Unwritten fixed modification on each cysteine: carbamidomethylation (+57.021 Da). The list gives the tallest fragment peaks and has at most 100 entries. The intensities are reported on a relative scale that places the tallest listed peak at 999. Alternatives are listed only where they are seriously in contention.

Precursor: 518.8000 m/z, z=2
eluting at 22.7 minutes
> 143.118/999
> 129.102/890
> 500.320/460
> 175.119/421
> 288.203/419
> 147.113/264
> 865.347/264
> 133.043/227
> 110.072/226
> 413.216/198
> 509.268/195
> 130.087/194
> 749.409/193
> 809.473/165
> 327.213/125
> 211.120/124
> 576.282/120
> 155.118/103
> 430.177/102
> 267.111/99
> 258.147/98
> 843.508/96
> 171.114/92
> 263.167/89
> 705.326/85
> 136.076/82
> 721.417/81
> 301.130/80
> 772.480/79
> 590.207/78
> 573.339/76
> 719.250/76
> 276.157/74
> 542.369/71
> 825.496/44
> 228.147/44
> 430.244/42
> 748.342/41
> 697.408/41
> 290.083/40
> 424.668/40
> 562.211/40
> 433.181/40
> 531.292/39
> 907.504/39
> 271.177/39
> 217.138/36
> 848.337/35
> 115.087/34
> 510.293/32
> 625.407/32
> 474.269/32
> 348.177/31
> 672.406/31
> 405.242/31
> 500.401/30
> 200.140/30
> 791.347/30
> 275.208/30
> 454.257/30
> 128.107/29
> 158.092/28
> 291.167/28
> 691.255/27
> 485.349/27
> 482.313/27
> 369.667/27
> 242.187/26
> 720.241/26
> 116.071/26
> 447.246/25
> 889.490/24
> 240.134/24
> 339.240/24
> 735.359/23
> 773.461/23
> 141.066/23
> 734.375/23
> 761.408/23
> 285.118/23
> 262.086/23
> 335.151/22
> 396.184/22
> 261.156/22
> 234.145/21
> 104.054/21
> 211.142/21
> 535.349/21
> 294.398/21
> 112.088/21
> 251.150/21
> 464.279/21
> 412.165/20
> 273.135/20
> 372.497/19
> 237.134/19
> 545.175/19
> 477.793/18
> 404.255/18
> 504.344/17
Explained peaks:
y1 175.119
y2 288.203
y4 474.269
y5 573.339
y6 672.406
y7 809.473
y7++ 405.242
b2 228.147
b4 464.279
b7 749.409
y1-NH3 158.092
y2-NH3 271.177
b2-NH3 211.120
b3-NH3 348.177
b4-NH3 447.246
a7 721.417
precursor-NH3++ 510.293
imm(H) 110.072
imm(R-NH3) 112.088
Candidate: ARHVVGEIR
Match probability: 90%
Alternative assignments: none close
Molecular formula: C44H77N17O12; Calculated monoisotopic mass: 1035.5938 Da; Precursor mass error: -8.0 ppm; Bond coverage: 6 of 8; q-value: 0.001; Source protein: Galactokinase (GALK1, P51570); Location: 278-286; Taxon: Homo sapiens; Measured neutral mass: 1035.585 Da; Stretches of unproven order: A1-R2, G6-E7

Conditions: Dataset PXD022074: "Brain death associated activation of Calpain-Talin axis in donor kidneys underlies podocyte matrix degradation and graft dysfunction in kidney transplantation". The sample was prepared from Homo sapiens. The sample was digested using trypsin. Source instrument: Q Exactive HF.